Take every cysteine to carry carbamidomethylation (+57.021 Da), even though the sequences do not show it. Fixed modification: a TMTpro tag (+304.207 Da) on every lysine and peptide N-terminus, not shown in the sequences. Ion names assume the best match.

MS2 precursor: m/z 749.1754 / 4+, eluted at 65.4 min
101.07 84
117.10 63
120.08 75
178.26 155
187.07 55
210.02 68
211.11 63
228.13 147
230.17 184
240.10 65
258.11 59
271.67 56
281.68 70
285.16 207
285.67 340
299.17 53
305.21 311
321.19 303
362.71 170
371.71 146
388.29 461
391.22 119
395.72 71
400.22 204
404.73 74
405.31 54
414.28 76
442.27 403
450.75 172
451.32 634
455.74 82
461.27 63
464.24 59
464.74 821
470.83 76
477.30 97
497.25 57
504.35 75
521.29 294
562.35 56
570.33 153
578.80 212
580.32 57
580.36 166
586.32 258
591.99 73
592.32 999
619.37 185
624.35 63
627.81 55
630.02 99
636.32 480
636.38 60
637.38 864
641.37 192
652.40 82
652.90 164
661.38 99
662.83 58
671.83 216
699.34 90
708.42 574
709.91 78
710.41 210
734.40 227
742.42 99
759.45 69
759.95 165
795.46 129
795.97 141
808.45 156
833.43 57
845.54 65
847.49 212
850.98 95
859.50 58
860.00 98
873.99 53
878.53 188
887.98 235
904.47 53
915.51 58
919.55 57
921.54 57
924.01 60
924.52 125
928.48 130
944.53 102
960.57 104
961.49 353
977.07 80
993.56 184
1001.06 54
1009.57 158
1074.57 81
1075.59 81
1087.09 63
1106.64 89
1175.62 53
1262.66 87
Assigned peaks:
m/z 451.32: y1 +K
m/z 580.36: y2 +E
m/z 637.38: y3 +G
m/z 708.42: y4 +A
m/z 878.53: y6 +GL
m/z 993.56: y7 +D
m/z 1106.64: y8 +I
m/z 919.55: y12(2+)
m/z 977.07: y13(2+) +D
m/z 442.27: b1 +H
m/z 570.33: b2 +Q
m/z 285.67: b2(2+)
m/z 641.37: b3 +A
m/z 321.19: b3(2+)
m/z 742.42: b4 +T
m/z 371.71: b4(2+)
m/z 400.22: b5(2+) +G
m/z 928.48: b6 +E
m/z 464.74: b6(2+)
m/z 521.29: b7(2+) +L
m/z 578.80: b8(2+) +D
m/z 636.32: b9(2+) +D
m/z 671.83: b10(2+) +A
m/z 887.98: b11(2+) +K
m/z 592.32: b11(3+)
m/z 944.53: b12(2+) +I
m/z 630.02: b12(3+)
m/z 1001.06: b13(2+) +I
m/z 1087.09: b15(2+) +DG
m/z 562.35: y2-18
m/z 281.68: y2-18(2+)
m/z 619.37: y3-18
m/z 624.35: b3-17
m/z 362.71: b4-18(2+)
m/z 391.22: b5-18(2+)
m/z 455.74: b6-18(2+)
m/z 662.83: b10-18(2+)
m/z 414.28: a1
m/z 187.07: internal GE
m/z 240.10: internal AGE-18
m/z 258.11: internal AGE
m/z 299.17: internal GLAG
m/z 504.35: internal AK
m/z 734.40: internal DDAK
m/z 101.07: immonium Q
m/z 305.21: whole tag
Peptide candidates:
1. HQATGELDDAKIIDGLAGEK (very high, 99%)
PTMs: only the fixed ones
Precursor mass error: +2.5 ppm
Source protein: von Willebrand factor A domain-containing protein 8 (Vwa8, Q8CC88)
Location: 1673-1692
Taxon: Mus musculus
Precursor neutral mass: 2992.672 Da
Order taken from the database: none

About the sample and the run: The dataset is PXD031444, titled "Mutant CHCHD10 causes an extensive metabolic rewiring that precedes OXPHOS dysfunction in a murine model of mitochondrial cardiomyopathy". Material from Mus musculus was analysed. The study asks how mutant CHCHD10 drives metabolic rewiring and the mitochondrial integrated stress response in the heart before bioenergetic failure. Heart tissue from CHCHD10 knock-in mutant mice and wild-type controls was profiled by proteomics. Experimental condition: material: heart. Proteins were digested with trypsin. Instrument: Orbitrap Fusion Lumos; fragmentation: HCD.